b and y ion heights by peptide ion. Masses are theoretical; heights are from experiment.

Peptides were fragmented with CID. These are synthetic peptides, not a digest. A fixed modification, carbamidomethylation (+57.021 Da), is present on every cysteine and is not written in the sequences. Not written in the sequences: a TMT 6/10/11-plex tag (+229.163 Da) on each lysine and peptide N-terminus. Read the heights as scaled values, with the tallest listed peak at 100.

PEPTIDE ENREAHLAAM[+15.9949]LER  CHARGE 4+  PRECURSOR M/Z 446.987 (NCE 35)
<pre>
'175.12' '3' [y1]
'282.64' '3' [y4(2+)]
'304.16' '6' [y2]
'318.16' '13' [y5(2+)]
'319.50' '1' [y8(3+)]
'322.84' '7' [b6(3+)]
'353.68' '4' [y6(2+)]
'359.21' '14' [b1]
'360.53' '38' [b7(3+)]
'384.21' '70' [b8(3+)]
'407.89' '31' [b9(3+)]
'410.22' '20' [y7(2+)]
'415.22' '1' [b5(2+)]
'417.25' '14' [y3]
'438.23' '3' [y11(3+)]
'456.90' '13' [b10(3+)]
'476.25' '42' [y12(3+)]
'478.75' '1' [y8(2+)]
'483.75' '100' [b6(2+)]
'494.60' '4' [b11(3+)]
'514.27' '4' [y9(2+)]
'537.61' '6' [b12(3+)]
'540.29' '23' [b7(2+)]
'564.28' '13' [y4]
'575.81' '25' [b8(2+)]
'611.33' '10' [b9(2+)]
'635.32' '31' [y5]
'684.85' '4' [b10(2+)]
'706.36' '10' [y6]
'741.39' '3' [b11(2+)]
</pre>

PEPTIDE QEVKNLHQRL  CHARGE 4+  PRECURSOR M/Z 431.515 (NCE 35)
<pre>
'277.16' '17' [y4(2+)]
'288.20' '2' [y2]
'333.71' '10' [y5(2+)]
'358.23' '5' [b1]
'379.91' '3' [y7(3+)]
'390.73' '14' [y6(2+)]
'412.93' '22' [y8(3+)]
'416.26' '41' [y3]
'436.60' '5' [b7(3+)]
'472.30' '43' [b4(2+)]
'479.29' '5' [b8(3+)]
'487.27' '24' [b2]
'529.32' '100' [b5(2+)]
'531.32' '6' [b9(3+)]
'553.32' '46' [y4]
'569.36' '14' [y7(2+)]
'585.87' '30' [b6(2+)]
'586.34' '29' [b3]
'666.40' '3' [y5]
'780.45' '3' [y6]
</pre>

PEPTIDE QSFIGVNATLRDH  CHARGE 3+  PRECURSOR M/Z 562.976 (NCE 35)
<pre>
'271.10' '4' [y2]
'321.17' '4' [y5(2+)]
'356.69' '4' [y6(2+)]
'358.23' '2' [b1]
'413.71' '15' [y7(2+)]
'427.20' '8' [y3]
'445.26' '6' [b2]
'463.25' '6' [y8(2+)]
'491.76' '12' [y9(2+)]
'540.29' '24' [y4]
'548.30' '28' [y10(2+)]
'592.33' '17' [b3]
'621.83' '3' [y11(2+)]
'641.34' '35' [y5]
'665.35' '9' [y12(2+)]
'705.41' '24' [b4]
'708.91' '12' [b11(2+)]
'712.37' '20' [y6]
'762.43' '41' [b5]
'766.43' '100' [b12(2+)]
'826.42' '28' [y7]
'861.50' '20' [b6]
'925.48' '2' [y8]
'975.55' '3' [b7]
'982.51' '3' [y9]
'1046.58' '2' [b8]
</pre>

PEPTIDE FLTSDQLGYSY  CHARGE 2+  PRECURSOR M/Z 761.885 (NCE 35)
<pre>
'269.11' '38' [y2]
'377.24' '8' [b1]
'432.18' '10' [y3]
'489.20' '14' [y4]
'490.32' '18' [b2]
'591.37' '24' [b3]
'602.28' '16' [y5]
'678.40' '4' [b4]
'730.34' '10' [y6]
'793.43' '6' [b5]
'845.37' '4' [y7]
'921.49' '30' [b6]
'932.40' '10' [y8]
'1033.45' '8' [y9]
'1034.57' '62' [b7]
'1091.59' '70' [b8]
'1146.53' '4' [y10]
'1254.66' '100' [b9]
</pre>

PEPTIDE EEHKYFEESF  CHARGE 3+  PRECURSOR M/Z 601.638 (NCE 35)
<pre>
'253.12' '17' [y2]
'313.16' '6' [b3(2+)]
'359.21' '8' [b1]
'382.16' '22' [y3]
'488.26' '8' [b2]
'491.79' '83' [b4(2+)]
'511.20' '11' [y4]
'573.32' '61' [b5(2+)]
'589.80' '19' [y7(2+)]
'625.31' '6' [b3]
'646.86' '69' [b6(2+)]
'658.27' '11' [y5]
'711.38' '81' [b7(2+)]
'722.85' '3' [y9(2+)]
'775.90' '100' [b8(2+)]
'819.41' '33' [b9(2+)]
'821.34' '6' [y6]
</pre>

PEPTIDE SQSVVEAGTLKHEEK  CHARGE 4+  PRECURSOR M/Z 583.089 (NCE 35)
<pre>
'257.81' '5' [y4(3+)]
'317.20' '3' [b1]
'376.28' '32' [y1]
'376.90' '11' [y5(3+)]
'386.21' '19' [y4(2+)]
'414.59' '4' [y6(3+)]
'445.26' '8' [b2]
'448.27' '9' [y7(3+)]
'467.28' '14' [y8(3+)]
'490.96' '52' [y9(3+)]
'505.32' '31' [y2]
'532.29' '26' [b3]
'533.98' '21' [y10(3+)]
'564.84' '54' [y5(2+)]
'566.00' '27' [b12(3+)]
'567.00' '56' [y11(3+)]
'600.02' '9' [y12(3+)]
'609.01' '27' [b13(3+)]
'621.38' '28' [y6(2+)]
'629.03' '17' [y13(3+)]
'631.36' '72' [b4]
'634.36' '21' [y3]
'652.03' '13' [b14(3+)]
'671.91' '30' [y7(2+)]
'700.42' '100' [y8(2+)]
'730.43' '33' [b5]
'735.94' '72' [y9(2+)]
'771.42' '27' [y4]
'779.96' '33' [b11(2+)]
'800.46' '70' [y10(2+)]
'848.49' '4' [b12(2+)]
'849.99' '32' [y11(2+)]
'859.47' '21' [b6]
'899.53' '1' [y12(2+)]
'930.51' '4' [b7]
'987.53' '3' [b8]
'1007.07' '2' [y14(2+)]
'1088.58' '2' [b9]
</pre>

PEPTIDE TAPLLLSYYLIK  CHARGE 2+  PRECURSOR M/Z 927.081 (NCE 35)
<pre>
'331.22' '20' [b1]
'376.28' '66' [y1]
'402.26' '50' [b2]
'489.36' '30' [y2]
'499.31' '4' [b3]
'508.30' '1' [y6(2+)]
'602.44' '28' [y3]
'612.39' '30' [b4]
'677.93' '1' [y9(2+)]
'725.48' '58' [b5]
'726.46' '15' [y10(2+)]
'761.98' '3' [y11(2+)]
'765.51' '29' [y4]
'838.56' '55' [b6]
'928.57' '1' [y5]
'1015.60' '69' [y6]
'1088.66' '9' [b8]
'1128.69' '45' [y7]
'1241.77' '26' [y8]
'1251.72' '26' [b9]
'1354.85' '4' [y9]
'1364.80' '31' [b10]
'1451.91' '100' [y10]
'1477.89' '29' [b11]
'1522.94' '26' [y11]
</pre>

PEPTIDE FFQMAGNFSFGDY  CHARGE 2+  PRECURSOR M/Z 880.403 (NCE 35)
<pre>
'297.11' '4' [y2]
'354.13' '9' [y3]
'377.24' '5' [b1]
'501.20' '24' [y4]
'524.31' '10' [b2]
'588.23' '47' [y5]
'652.37' '35' [b3]
'735.30' '32' [y6]
'783.41' '44' [b4]
'849.34' '15' [y7]
'854.44' '68' [b5]
'906.36' '24' [y8]
'911.46' '18' [b6]
'977.40' '26' [y9]
'1025.51' '47' [b7]
'1108.44' '17' [y10]
'1172.58' '100' [b8]
'1236.50' '8' [y11]
'1259.61' '44' [b9]
'1383.57' '4' [y12]
'1406.68' '21' [b10]
'1463.70' '4' [b11]
'1578.72' '1' [b12]
</pre>

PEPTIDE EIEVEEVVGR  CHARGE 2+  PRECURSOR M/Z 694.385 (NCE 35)
<pre>
'232.14' '5' [y2]
'331.21' '34' [y3]
'359.21' '65' [b1]
'430.28' '63' [y4]
'458.74' '1' [y8(2+)]
'472.30' '35' [b2]
'559.32' '68' [y5]
'601.34' '100' [b3]
'688.36' '10' [y6]
'700.41' '35' [b4]
'787.43' '61' [y7]
'829.45' '79' [b5]
'916.47' '40' [y8]
'958.49' '100' [b6]
'1029.56' '63' [y9]
'1057.56' '49' [b7]
'1156.63' '18' [b8]
'1213.65' '17' [b9]
</pre>

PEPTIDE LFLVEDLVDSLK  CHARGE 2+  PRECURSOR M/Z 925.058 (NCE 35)
<pre>
'343.25' '12' [b1]
'376.28' '20' [y1]
'489.36' '9' [y2]
'490.32' '20' [b2]
'576.39' '100' [y3]
'603.41' '24' [b3]
'691.42' '42' [y4]
'702.48' '20' [b4]
'790.49' '13' [y5]
'831.52' '17' [b5]
'903.57' '24' [y6]
'946.54' '43' [b6]
'1018.60' '10' [y7]
'1059.63' '27' [b7]
'1147.64' '13' [y8]
'1158.70' '29' [b8]
'1246.71' '11' [y9]
'1273.72' '59' [b9]
'1359.79' '6' [y10]
'1360.76' '7' [b10]
'1473.84' '2' [b11]
'1506.86' '7' [y11]
</pre>

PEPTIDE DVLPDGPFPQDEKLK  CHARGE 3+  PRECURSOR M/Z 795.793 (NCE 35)
<pre>
'345.20' '9' [b1]
'376.28' '5' [y1]
'423.81' '4' [y3(2+)]
'444.27' '13' [b2]
'488.33' '22' [y4(2+)]
'489.36' '5' [y2]
'545.85' '3' [y5(2+)]
'557.35' '28' [b3]
'658.40' '47' [y7(2+)]
'731.94' '6' [y8(2+)]
'769.43' '57' [b5]
'780.46' '5' [y9(2+)]
'808.97' '100' [y10(2+)]
'826.45' '6' [b6]
'846.62' '3' [y3]
'866.49' '3' [y11(2+)]
'915.01' '38' [y12(2+)]
'949.01' '3' [b13(2+)]
'971.56' '7' [y13(2+)]
'975.66' '6' [y4]
'1005.55' '5' [b14(2+)]
'1021.09' '4' [y14(2+)]
'1070.57' '6' [b8]
'1090.69' '3' [y5]
'1218.75' '1' [y6]
'1315.80' '6' [y7]
'1410.71' '4' [b11]
'1462.87' '3' [y8]
</pre>

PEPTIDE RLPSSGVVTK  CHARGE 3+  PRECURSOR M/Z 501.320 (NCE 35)
<pre>
'193.64' '3' [b1(2+)]
'239.17' '3' [y2(2+)]
'250.18' '1' [b2(2+)]
'288.70' '3' [y3(2+)]
'342.22' '5' [b4(2+)]
'376.28' '38' [y1]
'385.74' '5' [b5(2+)]
'386.27' '8' [b1]
'414.25' '24' [b6(2+)]
'463.78' '68' [b7(2+)]
'477.32' '100' [y2]
'513.32' '39' [b8(2+)]
'558.84' '5' [y9(2+)]
'563.84' '16' [b9(2+)]
'576.39' '64' [y3]
'675.46' '12' [y4]
'732.48' '7' [y5]
'770.47' '2' [b5]
'819.51' '3' [y6]
'827.49' '10' [b6]
'926.56' '13' [b7]
'1003.60' '3' [y8]
'1025.63' '3' [b8]
'1126.68' '1' [b9]
</pre>

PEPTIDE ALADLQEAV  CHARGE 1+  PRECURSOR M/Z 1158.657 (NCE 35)
<pre>
'414.29' '9' [b2]
'485.33' '11' [b3]
'600.36' '80' [b4]
'713.44' '30' [b5]
'841.50' '54' [b6]
'858.46' '1' [y8]
'970.54' '95' [b7]
'1041.58' '100' [b8]
</pre>

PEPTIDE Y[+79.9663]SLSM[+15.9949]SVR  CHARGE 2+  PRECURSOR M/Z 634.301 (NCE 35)
<pre>
'274.19' '9' [y2]
'361.22' '20' [y3]
'473.20' '8' [b1]
'508.25' '7' [y4]
'560.23' '5' [b2]
'595.29' '100' [y5]
'673.32' '16' [b3]
'708.37' '2' [y6]
'760.35' '10' [b4]
'795.40' '7' [y7]
'907.38' '10' [b5]
'994.42' '3' [b6]
'1093.48' '9' [b7]
</pre>